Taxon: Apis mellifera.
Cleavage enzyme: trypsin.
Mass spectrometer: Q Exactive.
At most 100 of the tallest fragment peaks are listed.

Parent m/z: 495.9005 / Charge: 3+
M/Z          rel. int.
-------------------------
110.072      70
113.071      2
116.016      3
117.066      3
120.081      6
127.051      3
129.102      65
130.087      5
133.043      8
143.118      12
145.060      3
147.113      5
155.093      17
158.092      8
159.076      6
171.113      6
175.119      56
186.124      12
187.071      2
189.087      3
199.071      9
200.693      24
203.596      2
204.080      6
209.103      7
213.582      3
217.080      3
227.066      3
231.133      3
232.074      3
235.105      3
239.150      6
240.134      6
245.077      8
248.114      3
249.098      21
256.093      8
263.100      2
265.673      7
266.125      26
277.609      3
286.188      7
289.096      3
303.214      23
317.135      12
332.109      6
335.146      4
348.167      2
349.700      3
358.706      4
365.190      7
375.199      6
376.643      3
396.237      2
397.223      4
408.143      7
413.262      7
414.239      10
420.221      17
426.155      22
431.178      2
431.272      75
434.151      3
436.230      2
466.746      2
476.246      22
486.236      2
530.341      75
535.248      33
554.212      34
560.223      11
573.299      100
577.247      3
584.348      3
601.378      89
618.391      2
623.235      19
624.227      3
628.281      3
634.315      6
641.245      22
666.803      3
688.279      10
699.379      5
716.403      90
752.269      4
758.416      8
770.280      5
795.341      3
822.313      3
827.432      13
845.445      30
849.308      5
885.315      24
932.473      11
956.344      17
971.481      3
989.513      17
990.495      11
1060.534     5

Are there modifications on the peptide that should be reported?
Yes, record carbamidomethylation on C3.

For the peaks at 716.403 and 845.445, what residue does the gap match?
Peak-to-peak difference 129.042; matches glutamate (E), residue mass 129.043.

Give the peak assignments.
y1: 175.119
y2: 303.214
y3: 431.272
y4: 530.341
y4^2+: 265.673
y5: 601.378
y6: 716.403
y6^2+: 358.706
y7: 845.445
y8: 932.473
y8^2+: 466.746
y10: 1060.534
b2: 266.125
b3: 426.155
b3^2+: 213.582
b4^2+: 249.098
b5: 554.212
b5^2+: 277.609
b6: 641.245
b7: 770.280
b8: 885.315
b9: 956.344
y1-NH3: 158.092
y2-NH3: 286.188
y3-H2O: 413.262
y5-NH3: 584.348
y6-NH3: 699.379
y6-H2O^2+: 349.700
y7-H2O: 827.432
y9-H2O: 971.481
b2-H2O: 248.114
b3-H2O: 408.143
b6-H2O: 623.235
b6-NH3: 624.227
b7-H2O: 752.269
b7-H2O^2+: 376.643
b8-H2O^2+: 434.151
int(GS-CO): 117.066
int(GS-H2O): 127.051
int(AV-CO): 143.118
int(GS): 145.060
int(DA-CO): 159.076
int(AV): 171.113
int(DA): 187.071
int(SE-CO): 189.087
int(SE-H2O): 199.071
int(C[Carbamidomethyl]A-CO): 204.080
int(SE): 217.080
int(ED-H2O): 227.066
int(C[Carbamidomethyl]A): 232.074
int(ED): 245.077
int(QC[Carbamidomethyl]): 289.096
int(SED): 332.109
imm. H: 110.072
imm. C(cam): 133.043

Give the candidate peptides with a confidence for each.
1) HQC[Carbamidomethyl]AGSEDAVQKR, probability 99%
Apparently also in the isolation window: LNHASTTGKPTAER, 3+, precursor 494.93. Ions: b3 365.190, y3 375.199, b4 436.230, y4 476.246, y5 573.299, y7 758.416